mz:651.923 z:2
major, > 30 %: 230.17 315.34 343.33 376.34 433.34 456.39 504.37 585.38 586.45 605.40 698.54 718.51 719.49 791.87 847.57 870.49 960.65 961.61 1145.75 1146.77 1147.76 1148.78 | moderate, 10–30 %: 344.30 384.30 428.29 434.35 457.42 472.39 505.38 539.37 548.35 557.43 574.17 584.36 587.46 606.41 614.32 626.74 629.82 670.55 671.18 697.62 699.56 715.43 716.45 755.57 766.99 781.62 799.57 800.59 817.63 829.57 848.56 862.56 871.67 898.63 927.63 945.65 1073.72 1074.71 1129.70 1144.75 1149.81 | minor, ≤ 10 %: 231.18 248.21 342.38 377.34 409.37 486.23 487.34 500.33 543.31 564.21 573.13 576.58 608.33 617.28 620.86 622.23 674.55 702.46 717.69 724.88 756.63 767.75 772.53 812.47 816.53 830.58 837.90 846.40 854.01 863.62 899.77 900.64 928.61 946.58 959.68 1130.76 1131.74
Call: [TMT6plex]-LLELTQK[TMT6plex] (99%)
Molecular formula: C54[13C]8H109N11[15N]2O16 | Calculated mass: 1301.8324 Da | Share of listed intensity explained: 49% | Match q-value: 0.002 | Protein match: Transport and Golgi organization protein 1 homolog (MIA3, Q5JRA6) | Location: 1626-1632 | Species: Homo sapiens | Stretches of unproven order: none
Annotated peaks: 315.34 -> a1, 343.33 -> b1, 376.34 -> y1, 377.34 -> y1 isotope, 456.39 -> b2, 457.42 -> b2 isotope, 487.34 -> y2-NH3, 504.37 -> y2, 505.38 -> y2 isotope, 557.43 -> a3, 585.38 -> b3, 586.45 -> b3 isotope, 605.40 -> y3, 606.41 -> y3 isotope, 670.55 -> a4, 698.54 -> b4, 699.56 -> b4 isotope, 718.51 -> y4, 719.49 -> y4 isotope, 781.62 -> b5-H2O, 799.57 -> b5, 800.59 -> b5 isotope, 829.57 -> y5-H2O, 847.57 -> y5, 848.56 -> y5 isotope, 927.63 -> b6, 928.61 -> b6 isotope, 960.65 -> y6, 961.61 -> y6 isotope

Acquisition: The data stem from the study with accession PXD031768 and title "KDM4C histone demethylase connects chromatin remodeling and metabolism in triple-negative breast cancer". This one is from Homo sapiens. Experimental condition: extract: KDM4C chromatin immunoprecipitation (RIME). The digesting enzyme was trypsin. How were the spectra acquired? On LTQ Orbitrap Velos, using CID. Low-resolution MS/MS; allow 0.5 m/z on fragment masses.